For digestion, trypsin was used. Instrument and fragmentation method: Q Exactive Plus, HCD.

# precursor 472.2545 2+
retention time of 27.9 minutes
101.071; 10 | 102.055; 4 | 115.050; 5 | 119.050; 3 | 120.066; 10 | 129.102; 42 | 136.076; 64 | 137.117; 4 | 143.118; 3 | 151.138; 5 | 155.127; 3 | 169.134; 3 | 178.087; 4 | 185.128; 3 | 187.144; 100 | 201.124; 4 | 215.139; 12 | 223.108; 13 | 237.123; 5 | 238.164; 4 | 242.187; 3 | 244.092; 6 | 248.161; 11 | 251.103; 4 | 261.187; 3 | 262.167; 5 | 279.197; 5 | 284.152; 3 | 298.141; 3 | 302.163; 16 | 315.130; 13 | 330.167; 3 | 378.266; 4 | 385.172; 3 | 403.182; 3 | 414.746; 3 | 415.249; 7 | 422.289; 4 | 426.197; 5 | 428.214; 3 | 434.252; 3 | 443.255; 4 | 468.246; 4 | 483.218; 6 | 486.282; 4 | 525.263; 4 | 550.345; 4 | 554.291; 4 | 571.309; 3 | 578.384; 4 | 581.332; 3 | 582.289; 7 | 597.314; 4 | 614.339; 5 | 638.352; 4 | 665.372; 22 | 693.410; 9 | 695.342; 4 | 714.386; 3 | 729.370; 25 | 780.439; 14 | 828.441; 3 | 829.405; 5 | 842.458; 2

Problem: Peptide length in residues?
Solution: It has 8 residues.

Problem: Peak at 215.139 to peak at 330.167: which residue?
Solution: Subtraction gives 115.028, which matches the residue mass of aspartate (D) (115.027).

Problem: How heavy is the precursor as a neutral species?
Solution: 942.494 Da, where the mass equals 2 times (m/z − 1.00728).

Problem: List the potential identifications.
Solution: TLDQAIM(+15.99)K(+8.01)
Confidence: 99%

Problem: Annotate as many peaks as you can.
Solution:
101.071,imm(Q)
137.117,y1-H2O
155.127,y1
187.144,a2
215.139,b2
238.164,y2-CH4SO
284.152,y2-H2O
302.163,y2
315.130,int(DQA)
330.167,b3
415.249,y3
422.289,y4-CH4SO
428.214,int(LDQA)
486.282,y4
550.345,y5-CH4SO
597.314,y5-NH3
614.339,y5
665.372,y6-CH4SO
729.370,y6
842.458,y7

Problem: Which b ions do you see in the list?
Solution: b2 and b3.

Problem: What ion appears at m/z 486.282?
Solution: The ion y4 gives the peak at m/z 486.282; it corresponds to the last 4 residues (AIMK), charge 1+.

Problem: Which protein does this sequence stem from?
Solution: DNA repair protein RAD50 (RAD50, Q92878), residues 1127 to 1134.